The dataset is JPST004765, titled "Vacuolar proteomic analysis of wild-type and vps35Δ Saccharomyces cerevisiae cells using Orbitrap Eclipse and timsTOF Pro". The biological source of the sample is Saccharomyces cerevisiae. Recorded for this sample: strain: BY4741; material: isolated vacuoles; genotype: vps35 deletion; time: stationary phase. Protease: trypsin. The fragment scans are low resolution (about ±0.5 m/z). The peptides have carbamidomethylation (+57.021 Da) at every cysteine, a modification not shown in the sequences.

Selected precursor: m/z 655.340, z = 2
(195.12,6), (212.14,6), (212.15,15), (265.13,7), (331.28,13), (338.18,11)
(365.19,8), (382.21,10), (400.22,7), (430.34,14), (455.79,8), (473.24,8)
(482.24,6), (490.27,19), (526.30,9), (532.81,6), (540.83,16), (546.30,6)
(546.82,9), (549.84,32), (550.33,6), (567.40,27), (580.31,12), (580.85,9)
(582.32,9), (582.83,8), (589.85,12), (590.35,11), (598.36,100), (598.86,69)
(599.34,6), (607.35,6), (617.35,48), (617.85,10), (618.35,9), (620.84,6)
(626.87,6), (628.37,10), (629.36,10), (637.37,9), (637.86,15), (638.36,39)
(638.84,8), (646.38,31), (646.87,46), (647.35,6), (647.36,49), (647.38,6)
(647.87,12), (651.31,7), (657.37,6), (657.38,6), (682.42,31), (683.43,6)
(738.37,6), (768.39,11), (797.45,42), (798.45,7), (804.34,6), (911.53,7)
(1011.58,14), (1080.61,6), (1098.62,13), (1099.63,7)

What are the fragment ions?
331.28 y3
430.34 y4
567.40 y5
682.42 y6
797.45 y7
455.79 y8++
1011.58 y9
1098.62 y10
549.84 y10++
598.36 y11++
212.15 b2
400.22 b4
628.37 b6
490.27 b9++
546.82 b10++
582.32 b11++
550.33 y5-NH3
1080.61 y10-H2O
540.83 y10-H2O++
195.12 b2-NH3
382.21 b4-H2O
646.38 precursor-H2O++
683.43 y6 M+1
798.45 y7 M+1
1099.63 y10 M+1

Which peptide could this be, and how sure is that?
NPSTLDDHVLAK [secure, 99%]

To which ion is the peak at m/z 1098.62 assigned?
m/z 1098.62 corresponds to y10, i.e. the last 10 residues (STLDDHVLAK), charge 1+.

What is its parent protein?
Protein PAM1 (PAM1, P37304), residues 235 to 246.

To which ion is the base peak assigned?
The peak at m/z 598.36 belongs to y11++, i.e. the last 11 residues (PSTLDDHVLAK), charge 2+.